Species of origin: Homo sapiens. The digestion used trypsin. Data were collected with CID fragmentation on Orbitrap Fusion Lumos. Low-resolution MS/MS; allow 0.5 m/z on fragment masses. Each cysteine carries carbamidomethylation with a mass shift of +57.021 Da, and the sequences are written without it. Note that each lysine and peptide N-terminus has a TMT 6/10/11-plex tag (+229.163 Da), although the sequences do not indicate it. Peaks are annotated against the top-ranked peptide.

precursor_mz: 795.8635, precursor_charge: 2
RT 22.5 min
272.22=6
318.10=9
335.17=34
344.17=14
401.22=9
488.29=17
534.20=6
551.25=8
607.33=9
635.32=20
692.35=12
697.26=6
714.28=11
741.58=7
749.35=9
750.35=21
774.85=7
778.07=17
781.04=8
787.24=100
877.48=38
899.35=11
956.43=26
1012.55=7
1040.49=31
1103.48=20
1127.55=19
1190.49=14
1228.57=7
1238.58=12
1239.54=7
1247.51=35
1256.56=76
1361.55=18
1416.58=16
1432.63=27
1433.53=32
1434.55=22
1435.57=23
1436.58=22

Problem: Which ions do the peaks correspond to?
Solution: 335.17 y2 +CR, 551.25 y4 +SE, 714.28 y5 +Y, 899.35 y7 +GQ, 956.43 y8 +G, 1103.48 y9 +F, 1190.49 y10 +S, 1247.51 y11 +G, 344.17 b1 +N, 401.22 b2 +G, 488.29 b3 +S, 635.32 b4 +F, 692.35 b5 +G, 749.35 b6 +G, 877.48 b7 +Q, 1040.49 b8 +Y, 1127.55 b9 +S, 1256.56 b10 +E, 1416.58 b11 +C, 318.10 y2-NH3, 534.20 y4-NH3, 697.26 y5-NH3, 1238.58 b10-H2O, 607.33 a4, 1012.55 a8, 1228.57 a10, 787.24 parent-H2O(2+)

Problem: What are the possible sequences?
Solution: NGSFGGQYSECR
Certainty: 0.99
Lower-ranked matches: -